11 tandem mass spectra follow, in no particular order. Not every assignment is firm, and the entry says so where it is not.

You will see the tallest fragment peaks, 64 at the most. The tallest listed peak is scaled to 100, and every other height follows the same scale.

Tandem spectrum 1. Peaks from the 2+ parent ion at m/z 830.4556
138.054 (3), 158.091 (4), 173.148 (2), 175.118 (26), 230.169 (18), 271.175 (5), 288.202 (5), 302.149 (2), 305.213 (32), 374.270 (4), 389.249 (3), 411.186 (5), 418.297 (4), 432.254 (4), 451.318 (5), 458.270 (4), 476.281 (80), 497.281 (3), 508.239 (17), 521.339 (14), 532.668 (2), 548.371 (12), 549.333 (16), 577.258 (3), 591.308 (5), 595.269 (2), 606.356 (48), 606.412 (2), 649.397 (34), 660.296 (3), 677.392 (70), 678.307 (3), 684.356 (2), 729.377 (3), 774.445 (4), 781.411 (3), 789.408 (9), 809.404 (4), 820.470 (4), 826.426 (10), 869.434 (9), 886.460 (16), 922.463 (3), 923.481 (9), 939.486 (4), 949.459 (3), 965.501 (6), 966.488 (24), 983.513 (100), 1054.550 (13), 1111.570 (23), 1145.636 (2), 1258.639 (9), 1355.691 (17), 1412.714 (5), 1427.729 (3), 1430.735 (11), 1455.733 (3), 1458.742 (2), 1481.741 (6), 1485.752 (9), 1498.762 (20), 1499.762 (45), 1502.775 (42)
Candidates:
#1 (tmtpro)-PFGAPPPTDSTLR (prob. 0.99)
Formula: C69[13C]7H119N17[15N]2O22 | Calculated mass: 1658.8953 Da | Neutral mass: 1658.897 Da
Ions assigned:
983.513 → y9
476.281 → y4
677.392 → b4
606.356 → b3
649.397 → a4
305.213 → intact tag
175.118 → y1
966.488 → y9-NH3
1111.570 → y11
508.239 → PPPTD internal
886.460 → y8
549.333 → b2
521.339 → a2
1054.550 → y10
1258.639 → y12
789.408 → y7
869.434 → y8-NH3
965.501 → y9-H2O
591.308 → y5
271.175 → y2-NH3
411.186 → PPTD internal
288.202 → y2
458.270 → y4-H2O
774.445 → b5
158.091 → y1-NH3
374.270 → a1
389.249 → y3
595.269 → PPPTDS internal

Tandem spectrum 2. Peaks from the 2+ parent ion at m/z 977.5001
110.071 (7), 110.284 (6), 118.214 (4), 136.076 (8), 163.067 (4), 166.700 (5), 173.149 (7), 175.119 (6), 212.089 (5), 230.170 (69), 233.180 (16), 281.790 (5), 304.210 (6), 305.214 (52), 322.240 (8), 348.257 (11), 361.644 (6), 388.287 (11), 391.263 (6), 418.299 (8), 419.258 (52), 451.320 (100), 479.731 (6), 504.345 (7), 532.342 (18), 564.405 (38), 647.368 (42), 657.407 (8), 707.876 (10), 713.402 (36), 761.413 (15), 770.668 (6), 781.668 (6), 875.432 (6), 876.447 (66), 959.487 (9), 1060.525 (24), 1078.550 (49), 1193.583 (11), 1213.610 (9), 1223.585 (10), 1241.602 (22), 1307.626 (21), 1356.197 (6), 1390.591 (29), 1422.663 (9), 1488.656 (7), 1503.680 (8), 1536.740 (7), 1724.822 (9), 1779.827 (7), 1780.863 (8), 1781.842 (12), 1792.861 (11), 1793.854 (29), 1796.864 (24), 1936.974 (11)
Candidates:
#1 [+304.2071]-NIN[+0.9840]NDTTYC[+45.9877]IK[+304.2071] (prob. 0.90)
Neutral mass: 1952.986 Da
Ions assigned:
451.320 → y1
876.447 → b5
305.214 → intact tag
419.258 → b1
647.368 → b3
564.405 → y2
713.402 → y3
1390.591 → b9
1060.525 → b7-H2O
1241.602 → b8
1307.626 → y8
532.342 → b2
761.413 → b4
1193.583 → y7
1223.585 → b8-H2O
1213.610 → a8
1422.663 → y9
1503.680 → b10
136.076 → imm Y
504.345 → a2
391.263 → a1

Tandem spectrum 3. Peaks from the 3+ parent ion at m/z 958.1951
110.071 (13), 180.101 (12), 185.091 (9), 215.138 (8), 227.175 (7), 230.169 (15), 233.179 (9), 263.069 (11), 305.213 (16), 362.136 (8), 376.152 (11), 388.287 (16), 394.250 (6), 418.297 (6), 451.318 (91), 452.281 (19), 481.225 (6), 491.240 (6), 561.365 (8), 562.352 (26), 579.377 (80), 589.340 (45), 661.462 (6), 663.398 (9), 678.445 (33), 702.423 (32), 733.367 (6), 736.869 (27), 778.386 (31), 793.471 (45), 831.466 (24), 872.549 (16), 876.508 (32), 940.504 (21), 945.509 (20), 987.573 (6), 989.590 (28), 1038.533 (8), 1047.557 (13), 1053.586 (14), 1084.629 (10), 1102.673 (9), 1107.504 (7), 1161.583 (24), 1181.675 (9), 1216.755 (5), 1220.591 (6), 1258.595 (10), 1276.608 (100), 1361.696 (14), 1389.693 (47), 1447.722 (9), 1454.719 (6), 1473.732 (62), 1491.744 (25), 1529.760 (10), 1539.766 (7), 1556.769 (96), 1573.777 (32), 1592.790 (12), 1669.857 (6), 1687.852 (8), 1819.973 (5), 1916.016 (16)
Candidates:
#1 (tmtpro)-FHIENTDDLTTLIIM(ox)DVQK(tmtpro) picked at isotope +2 (prob. 0.90)
Formula: C115[13C]14H210N26[15N]4O40S | Calculated mass: 2869.5392 Da | Neutral mass: 2871.563 Da (M+2 peak)
Ions assigned:
1276.608 → b8
451.318 → y1
579.377 → y2
1389.693 → b9
589.340 → b2
793.471 → y4
678.445 → y3
876.508 → y5-CH4SO
702.423 → b3
1573.777 → b11-H2O
989.590 → y6-CH4SO
736.869 → b10-H2O(2+)
562.352 → y2-NH3
1161.583 → b7
831.466 → b4
940.504 → y5
945.509 → b5
452.281 → b1
305.213 → intact tag
1361.696 → a9
1053.586 → y6
110.071 → imm H
263.069 → M(ox)D internal
376.152 → IM(ox)D internal
1258.595 → b8-H2O
1102.673 → y7-CH4SO
215.138 → LT internal
1687.852 → b12-NH3
362.136 → M(ox)DV internal
561.365 → y2-H2O
227.175 → LI internal

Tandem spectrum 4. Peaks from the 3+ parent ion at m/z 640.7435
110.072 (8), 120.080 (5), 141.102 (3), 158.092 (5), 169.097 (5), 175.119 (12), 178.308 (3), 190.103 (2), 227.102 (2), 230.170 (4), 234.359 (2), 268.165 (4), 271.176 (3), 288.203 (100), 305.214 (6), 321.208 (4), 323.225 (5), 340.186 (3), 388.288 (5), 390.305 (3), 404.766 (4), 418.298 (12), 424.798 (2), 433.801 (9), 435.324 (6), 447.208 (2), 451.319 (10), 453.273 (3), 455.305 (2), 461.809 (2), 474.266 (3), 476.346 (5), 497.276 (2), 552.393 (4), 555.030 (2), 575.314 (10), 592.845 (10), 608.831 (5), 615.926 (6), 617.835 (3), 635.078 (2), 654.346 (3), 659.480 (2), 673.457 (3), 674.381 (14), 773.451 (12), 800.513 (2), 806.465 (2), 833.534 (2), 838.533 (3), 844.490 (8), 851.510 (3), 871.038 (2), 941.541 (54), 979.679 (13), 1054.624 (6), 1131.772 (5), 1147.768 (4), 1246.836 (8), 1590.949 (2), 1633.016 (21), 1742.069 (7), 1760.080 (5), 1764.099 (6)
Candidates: no reliable match
Neutral mass: 1919.209 Da

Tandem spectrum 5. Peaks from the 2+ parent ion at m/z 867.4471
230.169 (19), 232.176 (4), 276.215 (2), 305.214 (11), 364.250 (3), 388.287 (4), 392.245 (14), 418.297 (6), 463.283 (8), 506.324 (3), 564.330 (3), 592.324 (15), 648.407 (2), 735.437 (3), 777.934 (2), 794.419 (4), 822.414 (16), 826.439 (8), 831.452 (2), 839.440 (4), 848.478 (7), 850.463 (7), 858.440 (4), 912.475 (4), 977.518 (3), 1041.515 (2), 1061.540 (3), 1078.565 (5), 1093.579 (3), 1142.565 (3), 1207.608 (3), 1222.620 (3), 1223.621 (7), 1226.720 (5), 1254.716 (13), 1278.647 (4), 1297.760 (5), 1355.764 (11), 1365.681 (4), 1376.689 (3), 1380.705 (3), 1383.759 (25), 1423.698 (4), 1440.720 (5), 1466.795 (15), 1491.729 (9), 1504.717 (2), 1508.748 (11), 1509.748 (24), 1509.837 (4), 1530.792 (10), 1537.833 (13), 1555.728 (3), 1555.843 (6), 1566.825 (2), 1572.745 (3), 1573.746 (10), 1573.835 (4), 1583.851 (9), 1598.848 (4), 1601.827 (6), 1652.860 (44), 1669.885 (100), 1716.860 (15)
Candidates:
#1 (tmtpro)-SAETEK(tmtpro)EM(ox)AN (prob. 0.99)
Formula: C59[13C]14H122N14[15N]4O27S | Calculated mass: 1732.8799 Da | Neutral mass: 1732.880 Da | Termini: one end was not made by the enzyme
Ions assigned:
1383.759 → b7
822.414 → b5
592.324 → b3
1466.795 → b8-CH4SO
392.245 → b1
1254.716 → b6
1537.833 → b9-CH4SO
1355.764 → a7
305.214 → intact tag
1530.792 → b8
463.283 → b2
848.478 → y5-CH4SO
1601.827 → b9
1226.720 → a6
1078.565 → y7-CH4SO
1278.647 → y9-CH4SO
858.440 → prec-H2O(2+)
794.419 → a5
1573.835 → a9
912.475 → y5
364.250 → a1
1207.608 → y8-CH4SO
564.330 → a3
977.518 → y6-CH4SO
1142.565 → y7
1041.515 → y6

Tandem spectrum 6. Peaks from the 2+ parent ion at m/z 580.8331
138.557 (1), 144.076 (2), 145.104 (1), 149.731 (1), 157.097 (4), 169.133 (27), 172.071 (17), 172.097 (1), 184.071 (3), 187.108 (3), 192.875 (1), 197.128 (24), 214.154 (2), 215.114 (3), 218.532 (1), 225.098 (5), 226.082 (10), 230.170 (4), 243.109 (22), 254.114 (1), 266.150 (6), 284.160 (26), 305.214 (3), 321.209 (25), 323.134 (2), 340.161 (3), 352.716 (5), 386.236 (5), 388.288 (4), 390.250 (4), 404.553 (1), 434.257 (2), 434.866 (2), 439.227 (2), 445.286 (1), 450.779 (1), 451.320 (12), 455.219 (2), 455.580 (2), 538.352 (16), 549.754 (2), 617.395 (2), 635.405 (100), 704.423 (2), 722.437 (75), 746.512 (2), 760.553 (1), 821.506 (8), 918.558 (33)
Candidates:
#1 NGAPVSPSK(tmtpro) (prob. 0.99)
Formula: C44[13C]7H86N12[15N]2O16 | Calculated mass: 1159.6522 Da | Neutral mass: 1159.652 Da
Ions assigned:
635.405 → y3
722.437 → y4
918.558 → y6
169.133 → PV-CO internal
284.160 → PVS internal
197.128 → PV internal
243.109 → b3
172.071 → b2
538.352 → y2
451.320 → y1
226.082 → b3-NH3
821.506 → y5
266.150 → PVS-H2O internal
225.098 → b3-H2O
352.716 → y4-H2O(2+)
340.161 → b4
215.114 → a3
305.214 → intact tag
187.108 → VS internal
704.423 → y4-H2O
617.395 → y3-H2O
144.076 → a2
323.134 → b4-NH3
439.227 → b5
450.779 → y6-H2O(2+)

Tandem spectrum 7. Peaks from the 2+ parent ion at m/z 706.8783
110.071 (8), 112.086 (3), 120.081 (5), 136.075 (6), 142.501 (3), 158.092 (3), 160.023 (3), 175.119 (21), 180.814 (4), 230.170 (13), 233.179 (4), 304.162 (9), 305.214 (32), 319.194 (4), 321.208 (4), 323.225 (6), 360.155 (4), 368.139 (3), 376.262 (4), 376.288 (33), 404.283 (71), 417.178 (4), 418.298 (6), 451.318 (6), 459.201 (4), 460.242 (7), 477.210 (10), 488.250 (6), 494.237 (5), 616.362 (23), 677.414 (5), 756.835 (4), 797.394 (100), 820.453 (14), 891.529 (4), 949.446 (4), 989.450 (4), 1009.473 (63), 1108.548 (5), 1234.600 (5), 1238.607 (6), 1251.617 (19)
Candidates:
#1 (tmtpro)-VPDFGVW(kyn)ER (prob. 0.90)
Formula: C59[13C]7H98N14[15N]2O18 | Calculated mass: 1411.7421 Da | Neutral mass: 1411.742 Da
Ions assigned:
797.394 → y6
404.283 → b1
1009.473 → y8
376.288 → a1
305.214 → intact tag
616.362 → b3
175.119 → y1
820.453 → b5
477.210 → y3-NH3
304.162 → y2
494.237 → y3
120.081 → imm F
417.178 → PDFG internal
360.155 → PDF internal
158.092 → y1-NH3
112.086 → imm R-NH3

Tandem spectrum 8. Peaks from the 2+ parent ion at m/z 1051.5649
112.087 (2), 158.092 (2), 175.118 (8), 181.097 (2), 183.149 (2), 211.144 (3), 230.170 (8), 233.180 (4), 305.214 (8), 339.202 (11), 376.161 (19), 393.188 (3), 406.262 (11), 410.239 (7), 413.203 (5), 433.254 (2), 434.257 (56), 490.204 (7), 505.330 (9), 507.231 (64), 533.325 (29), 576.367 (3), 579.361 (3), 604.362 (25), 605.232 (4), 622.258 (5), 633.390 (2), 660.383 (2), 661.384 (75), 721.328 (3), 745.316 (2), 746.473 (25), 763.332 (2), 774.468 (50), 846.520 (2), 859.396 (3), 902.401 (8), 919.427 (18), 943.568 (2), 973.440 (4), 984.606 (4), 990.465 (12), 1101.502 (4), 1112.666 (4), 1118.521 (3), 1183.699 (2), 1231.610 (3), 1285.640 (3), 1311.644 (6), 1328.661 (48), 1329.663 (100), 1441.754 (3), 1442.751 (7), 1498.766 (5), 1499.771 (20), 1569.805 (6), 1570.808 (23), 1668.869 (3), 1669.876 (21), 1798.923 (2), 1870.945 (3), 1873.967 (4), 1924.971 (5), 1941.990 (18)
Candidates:
#1 (tmtpro)-EVAGIPLQAPTVDNW(diox)R (prob. 0.90)
Formula: C87[13C]7H149N23[15N]2O29 | Calculated mass: 2101.1129 Da | Neutral mass: 2101.115 Da
Ions assigned:
661.384 → b4
507.231 → y3
434.257 → b1
774.468 → b5
1328.661 → y11
533.325 → b2
604.362 → b3
746.473 → a5
376.161 → y2-NH3
919.427 → y7
990.465 → y8
406.262 → a1
339.202 → PLQ internal
505.330 → a2
175.118 → y1
902.401 → y7-NH3
305.214 → intact tag
490.204 → y3-NH3
410.239 → PLQA internal
1311.644 → y11-NH3
1569.805 → y14
622.258 → y4
1498.766 → y13
413.203 → PTVD internal
1112.666 → b8
605.232 → y4-NH3
1101.502 → y9-NH3
984.606 → b7
973.440 → y8-NH3
211.144 → IP internal
393.188 → y2
721.328 → y5
1118.521 → y9
576.367 → a3
1668.869 → y15
1231.610 → y10
1441.754 → y12
1183.699 → b9
183.149 → IP-CO internal
158.092 → y1-NH3
112.087 → imm R-NH3
633.390 → a4
745.316 → PTVDNW(diox) internal

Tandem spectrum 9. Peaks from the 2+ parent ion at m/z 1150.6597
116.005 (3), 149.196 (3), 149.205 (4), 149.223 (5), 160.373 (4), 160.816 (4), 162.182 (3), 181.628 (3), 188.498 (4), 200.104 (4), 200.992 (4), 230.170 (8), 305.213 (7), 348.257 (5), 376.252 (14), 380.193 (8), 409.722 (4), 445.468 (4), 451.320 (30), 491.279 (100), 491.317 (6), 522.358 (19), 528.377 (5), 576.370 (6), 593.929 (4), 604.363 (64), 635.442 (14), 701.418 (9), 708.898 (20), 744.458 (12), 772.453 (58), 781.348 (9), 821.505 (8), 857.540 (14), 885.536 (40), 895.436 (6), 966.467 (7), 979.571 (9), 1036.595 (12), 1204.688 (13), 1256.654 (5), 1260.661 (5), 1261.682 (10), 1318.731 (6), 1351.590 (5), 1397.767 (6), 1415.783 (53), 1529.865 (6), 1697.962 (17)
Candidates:
#1 (tmtpro)-ADLPALPGGPAGGTGELAK(tmtpro) (prob. 0.99)
Formula: C90[13C]14H172N22[15N]4O31 | Calculated mass: 2299.3033 Da | Neutral mass: 2299.305 Da | Termini: one end was not made by the enzyme
Ions assigned:
491.279 → b2
604.363 → b3
772.453 → b5
1415.783 → y13
885.536 → b6
451.320 → y1
522.358 → y2
376.252 → b1
857.540 → a6
635.442 → y3
1204.688 → y10
1036.595 → y8
744.458 → a5
701.418 → b4
979.571 → y7
821.505 → y5
380.193 → PGGPA internal
305.213 → intact tag
576.370 → a3
1318.731 → y12
1397.767 → y13-H2O
348.257 → a1

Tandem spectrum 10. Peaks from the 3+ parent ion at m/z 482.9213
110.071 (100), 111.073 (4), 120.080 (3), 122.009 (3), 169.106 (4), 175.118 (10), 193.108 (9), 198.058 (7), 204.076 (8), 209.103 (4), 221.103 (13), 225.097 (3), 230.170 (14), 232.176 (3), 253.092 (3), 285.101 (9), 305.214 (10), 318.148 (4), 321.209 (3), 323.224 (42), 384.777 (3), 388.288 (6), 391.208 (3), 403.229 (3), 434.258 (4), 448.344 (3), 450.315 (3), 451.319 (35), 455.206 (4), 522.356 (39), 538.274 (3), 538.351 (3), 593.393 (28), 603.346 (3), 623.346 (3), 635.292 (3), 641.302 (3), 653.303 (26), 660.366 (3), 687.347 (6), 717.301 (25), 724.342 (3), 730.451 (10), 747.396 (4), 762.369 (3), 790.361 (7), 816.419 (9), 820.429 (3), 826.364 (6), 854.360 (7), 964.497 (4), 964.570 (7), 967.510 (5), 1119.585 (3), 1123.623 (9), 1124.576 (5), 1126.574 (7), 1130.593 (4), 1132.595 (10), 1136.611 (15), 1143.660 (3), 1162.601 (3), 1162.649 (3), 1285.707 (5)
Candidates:
#1 HM(ox)GLFDHAAK(tmtpro) (prob. 0.95)
#2 H(ox)MGLFDHAAK(tmtpro) (prob. 0.05)
Localization is not certain.
Formula: C58[13C]7H100N16[15N]2O17S | Calculated mass: 1445.7410 Da | Neutral mass: 1445.742 Da
Ions assigned for the first candidate:
110.071 → imm H
522.356 → y2
451.319 → y1
593.393 → y3
653.303 → b6-CH4SO
717.301 → b6
221.103 → b2-CH4SO
305.214 → intact tag
730.451 → y4
285.101 → b2
854.360 → b7
790.361 → b7-CH4SO
826.364 → a7
111.073 → imm H 13C
455.206 → b4
209.103 → HA internal
318.148 → M(ox)GL internal
1162.649 → y8
120.080 → imm F
391.208 → b4-CH4SO
538.274 → b5-CH4SO
253.092 → DH internal
225.097 → DH-CO internal

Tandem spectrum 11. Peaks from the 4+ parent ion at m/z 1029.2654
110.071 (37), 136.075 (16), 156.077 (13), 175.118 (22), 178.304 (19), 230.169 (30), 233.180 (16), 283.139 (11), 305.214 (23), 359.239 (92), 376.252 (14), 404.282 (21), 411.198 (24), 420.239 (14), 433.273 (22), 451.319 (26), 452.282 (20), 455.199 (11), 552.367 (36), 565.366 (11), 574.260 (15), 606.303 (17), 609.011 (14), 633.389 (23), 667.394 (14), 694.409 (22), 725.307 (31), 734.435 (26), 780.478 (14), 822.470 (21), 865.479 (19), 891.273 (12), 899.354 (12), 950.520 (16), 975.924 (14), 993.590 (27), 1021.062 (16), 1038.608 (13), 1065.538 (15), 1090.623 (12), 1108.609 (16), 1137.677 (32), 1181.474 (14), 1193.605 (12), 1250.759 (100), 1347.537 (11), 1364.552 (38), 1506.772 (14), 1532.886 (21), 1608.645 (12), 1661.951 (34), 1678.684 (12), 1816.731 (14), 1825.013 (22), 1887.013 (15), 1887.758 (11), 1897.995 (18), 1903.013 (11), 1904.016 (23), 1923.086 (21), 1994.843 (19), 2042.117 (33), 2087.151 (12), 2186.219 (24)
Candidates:
#1 [+304.2071]-ADDK[+304.2071]VLPGQQYVYVLHANEPSPGEGDSNC[+45.9877]VTR picked at isotope +1 (prob. 0.90)
Neutral mass: 4113.032 Da (M+1 peak)
Ions assigned:
1250.759 → b6
1364.552 → y13
110.071 → imm H
1137.677 → b5
725.307 → y6
411.198 → PGQQ internal
305.214 → intact tag
694.409 → b8-NH3(2+)
175.118 → y1
1532.886 → b9
822.470 → b10-NH3(2+)
1923.086 → b12
606.303 → b3
136.075 → imm Y
574.260 → PGQQY internal
376.252 → b1
1038.608 → b4
1678.684 → y16
1347.537 → y13-NH3
283.139 → PGQ internal

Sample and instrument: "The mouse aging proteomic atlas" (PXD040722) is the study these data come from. Organism(s): Mus musculus. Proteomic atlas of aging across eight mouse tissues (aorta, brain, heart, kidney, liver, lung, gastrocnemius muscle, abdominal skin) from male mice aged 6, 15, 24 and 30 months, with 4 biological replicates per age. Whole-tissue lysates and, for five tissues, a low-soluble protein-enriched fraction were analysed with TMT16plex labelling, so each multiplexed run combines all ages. Enzyme used for proteolysis: trypsin. Note that the instrument was Orbitrap Fusion Lumos.